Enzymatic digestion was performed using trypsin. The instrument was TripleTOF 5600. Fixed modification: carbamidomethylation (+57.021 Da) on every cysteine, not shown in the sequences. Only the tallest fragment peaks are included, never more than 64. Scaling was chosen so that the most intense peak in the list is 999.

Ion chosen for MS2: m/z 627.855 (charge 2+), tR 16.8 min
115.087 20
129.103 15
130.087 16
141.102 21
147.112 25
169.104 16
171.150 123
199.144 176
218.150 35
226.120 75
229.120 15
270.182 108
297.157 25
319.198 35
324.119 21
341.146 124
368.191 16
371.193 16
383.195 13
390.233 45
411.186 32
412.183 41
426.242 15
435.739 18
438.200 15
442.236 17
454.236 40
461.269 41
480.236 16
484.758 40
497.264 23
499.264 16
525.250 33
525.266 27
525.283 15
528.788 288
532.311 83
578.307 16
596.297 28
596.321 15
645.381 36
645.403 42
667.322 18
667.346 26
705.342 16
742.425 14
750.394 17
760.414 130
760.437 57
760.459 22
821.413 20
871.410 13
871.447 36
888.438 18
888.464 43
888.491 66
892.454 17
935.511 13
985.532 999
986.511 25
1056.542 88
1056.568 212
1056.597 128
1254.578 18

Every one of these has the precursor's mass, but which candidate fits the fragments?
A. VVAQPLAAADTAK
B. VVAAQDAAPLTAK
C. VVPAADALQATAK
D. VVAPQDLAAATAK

D (VVAPQDLAAATAK).

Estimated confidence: 0.99
Fragment matches: 129.103 (y1-H2O); 130.087 (y1-NH3); 147.112 (y1); 171.150 (a2); 199.144 (b2); 218.150 (y2); 226.120 (int. PQ); 229.120 (int. DL); 270.182 (b3); 297.157 (int. APQ); 319.198 (y3); 341.146 (int. PQD); 371.193 (int. DLAA); 390.233 (y4); 412.183 (int. APQD); 435.739 (y9-H2O++); 454.236 (int. PQDL); 461.269 (y5); 484.758 (y10-NH3++); 525.266 (int. PQDLA); 528.788 (y11++); 532.311 (y6); 596.297 (int. PQDLAA); 645.403 (y7); 760.414 (y8); 871.447 (y9-NH3); 888.491 (y9); 985.532 (y10); 1056.568 (y11)